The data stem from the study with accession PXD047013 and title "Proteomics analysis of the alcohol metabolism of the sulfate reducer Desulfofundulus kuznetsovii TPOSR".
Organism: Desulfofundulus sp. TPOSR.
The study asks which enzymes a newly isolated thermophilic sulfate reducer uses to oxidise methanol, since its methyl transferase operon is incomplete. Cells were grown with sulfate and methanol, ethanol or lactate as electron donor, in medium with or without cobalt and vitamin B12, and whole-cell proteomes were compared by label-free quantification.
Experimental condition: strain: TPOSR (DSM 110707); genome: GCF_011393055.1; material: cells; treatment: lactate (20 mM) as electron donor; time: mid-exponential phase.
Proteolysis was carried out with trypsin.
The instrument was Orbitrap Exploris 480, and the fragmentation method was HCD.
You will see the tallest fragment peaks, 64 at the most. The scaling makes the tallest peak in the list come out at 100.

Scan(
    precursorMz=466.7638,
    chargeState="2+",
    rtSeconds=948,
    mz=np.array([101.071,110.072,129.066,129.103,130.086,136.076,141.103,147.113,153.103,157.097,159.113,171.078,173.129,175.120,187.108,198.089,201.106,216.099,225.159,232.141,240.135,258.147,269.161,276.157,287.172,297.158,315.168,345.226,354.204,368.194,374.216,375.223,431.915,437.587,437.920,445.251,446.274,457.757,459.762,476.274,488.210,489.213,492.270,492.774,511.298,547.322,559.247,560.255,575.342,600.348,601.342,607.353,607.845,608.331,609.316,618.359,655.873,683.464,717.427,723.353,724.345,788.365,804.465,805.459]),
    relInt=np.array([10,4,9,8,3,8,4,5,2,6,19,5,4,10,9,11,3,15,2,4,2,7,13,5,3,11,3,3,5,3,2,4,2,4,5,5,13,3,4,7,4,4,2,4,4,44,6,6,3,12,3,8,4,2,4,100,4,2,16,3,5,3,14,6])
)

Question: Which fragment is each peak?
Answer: y1 175.120, y2 232.141, y3 345.226, y4 446.274, y5 547.322, y6 618.359, y7 717.427, y8 804.465, b2 129.066, b3 216.099, b4 315.168, y6-H2O 600.348, b3-H2O 198.089, b4-H2O 297.158, b5-H2O 368.194, a2 101.071, a4 287.172, p-H2O^2 457.757, internal-SV-CO 159.113, internal-SV 187.108, internal-ASV-H2O 240.135, internal-ASV 258.147

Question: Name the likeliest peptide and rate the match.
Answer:
- GASVATTLGR | very high

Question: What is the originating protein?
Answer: Ferrous iron transport protein B (SAMN02745219_02510, A0A1M6J5A2, Desulfofundulus thermosubterraneus), residues 243 to 252.